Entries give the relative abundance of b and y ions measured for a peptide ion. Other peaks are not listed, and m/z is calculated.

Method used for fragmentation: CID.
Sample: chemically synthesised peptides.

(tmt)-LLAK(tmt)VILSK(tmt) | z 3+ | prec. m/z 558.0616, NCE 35
#1 (188.6415 30) y1++
#2 (343.2543 290) b1
#3 (376.2757 180) y1
#4 (442.8203 839) b4++
#5 (456.3383 210) b2
#6 (463.3078 549) y2
#7 (492.3545 999) b5++
#8 (527.3754 130) b3
#9 (573.4047 230) y6++
#10 (576.3918 769) y3
#11 (605.4386 679) b7++
#12 (608.9233 310) y7++
#13 (648.9546 200) b8++
#14 (665.4653 949) y8++
#15 (689.4759 539) y4
#16 (788.5443 220) y5
#17 (884.6334 10) b4
#18 (983.7018 20) b5
#19 (1096.7858 20) b6
#20 (1209.8699 20) b7

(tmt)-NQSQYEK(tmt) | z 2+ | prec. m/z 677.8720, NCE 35
#1 (344.2131 128) b1
#2 (376.2757 291) y1
#3 (472.2717 105) b2
#4 (505.3183 114) y2
#5 (506.2691 41) y6++
#6 (559.3038 114) b3
#7 (668.3817 999) y3
#8 (687.3623 96) b4
#9 (796.4402 50) y4
#10 (850.4257 47) b5
#11 (883.4723 163) y5
#12 (979.4683 239) b6
#13 (1011.5308 87) y6

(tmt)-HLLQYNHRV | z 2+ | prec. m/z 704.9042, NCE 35
#1 (274.1874 42) y2
#2 (344.6799 11) y5++
#3 (361.2315 21) b4++
#4 (367.2291 319) b1
#5 (411.2463 85) y3
#6 (480.3132 372) b2
#7 (499.7847 21) b6++
#8 (521.7933 21) y8++
#9 (525.2892 117) y4
#10 (568.3141 117) b7++
#11 (593.3973 244) b3
#12 (646.3647 999) b8++
#13 (688.3525 489) y5
#14 (721.4558 234) b4
#15 (816.4111 266) y6
#16 (884.5192 96) b5
#17 (929.4952 521) y7
#18 (998.5621 213) b6
#19 (1042.5792 617) y8
#20 (1135.6210 96) b7
#21 (1291.7220 11) b8

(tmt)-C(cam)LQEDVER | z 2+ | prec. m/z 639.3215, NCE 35
#1 (388.1827 10) y6++
#2 (390.2009 110) b1
#3 (403.2299 769) y3
#4 (444.7247 20) y7++
#5 (503.2849 100) b2
#6 (518.2569 190) y4
#7 (647.2995 30) y5
#8 (760.3861 220) b4
#9 (775.3581 60) y6
#10 (875.4130 999) b5
#11 (888.4421 140) y7
#12 (974.4814 110) b6
#13 (1103.5240 260) b7

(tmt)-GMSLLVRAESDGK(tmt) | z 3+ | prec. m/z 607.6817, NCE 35
#1 (287.1917 10) b1
#2 (376.2757 30) y1
#3 (418.2321 20) b2
#4 (433.2972 480) y2
#5 (493.8046 90) b7++
#6 (496.2721 10) y7++
#7 (505.2642 30) b3
#8 (529.3231 20) b8++
#9 (545.8063 10) y8++
#10 (548.3242 50) y3
#11 (593.8444 90) b9++
#12 (618.3483 70) b4
#13 (635.3562 140) y4
#14 (637.3604 30) b10++
#15 (658.8904 40) y10++
#16 (694.8739 999) b11++
#17 (702.4064 50) y11++
#18 (723.3846 20) b12++
#19 (731.4323 130) b5
#20 (764.3987 40) y5
#21 (767.9266 30) y12++
#22 (830.5007 50) b6
#23 (835.4359 80) y6

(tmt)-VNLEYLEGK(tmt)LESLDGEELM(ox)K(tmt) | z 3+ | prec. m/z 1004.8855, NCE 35
#1 (376.2757 59) y1
#2 (443.2816 59) b2
#3 (556.3656 59) b3
#4 (685.4082 176) b4
#5 (752.9424 176) b9++
#6 (765.4378 59) y4
#7 (809.4844 235) b10++
#8 (848.4716 118) b5
#9 (874.0057 470) b11++
#10 (917.5217 176) b12++
#11 (933.5184 59) y12++
#12 (951.5018 470) y6
#13 (961.5556 235) b6
#14 (974.0638 118) b13++
#15 (1031.5773 999) b14++
#16 (1066.5288 59) y7
#17 (1083.0924 59) y15++
#18 (1090.5981 235) b7
#19 (1124.6093 118) b16++
#20 (1164.6240 176) y16++
#21 (1189.1306 294) b17++
#22 (1229.1454 59) y17++
#23 (1245.6726 176) b18++
#24 (1266.6449 118) y9
#25 (1342.7089 176) y19++
#26 (1395.6875 235) y10

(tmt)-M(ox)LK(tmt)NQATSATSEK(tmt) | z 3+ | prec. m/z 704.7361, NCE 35
#1 (376.2757 683) y1
#2 (377.2056 240) b1
#3 (424.2774 89) b3++
#4 (426.2372 63) y6++
#5 (476.7611 38) y7++
#6 (481.2989 126) b4++
#7 (490.2897 38) b2
#8 (505.3183 468) y2
#9 (512.2796 25) y8++
#10 (545.3282 417) b5++
#11 (576.3089 38) y9++
#12 (580.8467 936) b6++
#13 (592.3503 822) y3
#14 (631.3705 822) b7++
#15 (633.3304 240) y10++
#16 (674.8866 645) b8++
#17 (693.3980 999) y4
#18 (710.4052 228) b9++
#19 (760.9290 594) b10++
#20 (764.4351 645) y5
#21 (804.4450 215) b11++
#22 (811.9594 329) y11++
#23 (847.5475 76) b3
#24 (851.4672 873) y6
#25 (868.5013 771) y12++
#26 (952.5148 797) y7
#27 (961.5905 101) b4
#28 (1023.5519 354) y8
#29 (1089.6490 13) b5
#30 (1151.6106 76) y9
#31 (1160.6862 25) b6
#32 (1265.6534 89) y10
#33 (1736.9253 13) b12

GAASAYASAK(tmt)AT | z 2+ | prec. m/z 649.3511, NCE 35
#1 (358.1721 30) b5
#2 (521.2354 70) b6
#3 (548.3605 180) y3
#4 (549.8033 60) y9++
#5 (554.3034 569) b10++
#6 (585.3218 60) y10++
#7 (589.8220 999) b11++
#8 (592.2725 110) b7
#9 (619.3976 140) y4
#10 (620.8404 40) y11++
#11 (679.3046 60) b8
#12 (706.4297 200) y5
#13 (750.3417 110) b9
#14 (777.4668 150) y6
#15 (940.5301 110) y7
#16 (1011.5672 20) y8